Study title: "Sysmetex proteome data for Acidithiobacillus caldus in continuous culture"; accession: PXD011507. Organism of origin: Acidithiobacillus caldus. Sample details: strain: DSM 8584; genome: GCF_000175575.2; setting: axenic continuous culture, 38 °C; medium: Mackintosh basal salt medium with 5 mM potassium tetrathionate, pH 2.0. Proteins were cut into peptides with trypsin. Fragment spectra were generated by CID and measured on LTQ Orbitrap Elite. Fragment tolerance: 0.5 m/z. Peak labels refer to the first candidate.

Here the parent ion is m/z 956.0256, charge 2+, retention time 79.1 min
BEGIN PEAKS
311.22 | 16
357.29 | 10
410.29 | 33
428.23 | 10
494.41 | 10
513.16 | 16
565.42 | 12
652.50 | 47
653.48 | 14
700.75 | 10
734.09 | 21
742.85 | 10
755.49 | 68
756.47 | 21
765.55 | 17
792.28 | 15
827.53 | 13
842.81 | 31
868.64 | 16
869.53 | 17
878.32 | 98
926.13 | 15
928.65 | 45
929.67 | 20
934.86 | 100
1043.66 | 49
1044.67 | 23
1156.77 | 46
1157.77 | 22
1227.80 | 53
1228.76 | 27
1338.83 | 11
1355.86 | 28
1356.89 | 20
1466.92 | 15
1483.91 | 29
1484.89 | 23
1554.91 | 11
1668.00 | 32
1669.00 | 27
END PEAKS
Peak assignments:
357.29 y3
494.41 y4
565.42 y5
652.50 y6
765.55 y7
928.65 y8
1043.66 y9
1156.77 y10
1227.80 y11
1355.86 y12
1483.91 y13
742.85 y13++
792.28 y14++
842.81 y15++
878.32 y16++
428.23 b4
755.49 b7
868.64 b8
1554.91 b14
1668.00 b15
1338.83 y12-NH3
1466.92 y13-NH3
311.22 b3-H2O
410.29 b4-H2O
653.48 y6 iso1
756.47 b7 iso1
929.67 y8 iso1
1044.67 y9 iso1
1157.77 y10 iso1
1228.76 y11 iso1
1356.89 y12 iso1
1484.89 y13 iso1
1669.00 b15 iso1
Shortlist:
1. (carb)-IATVQQAIDYISAHLPK (80%)
2. something unlisted (20%)
Observed mass: 1910.037 Da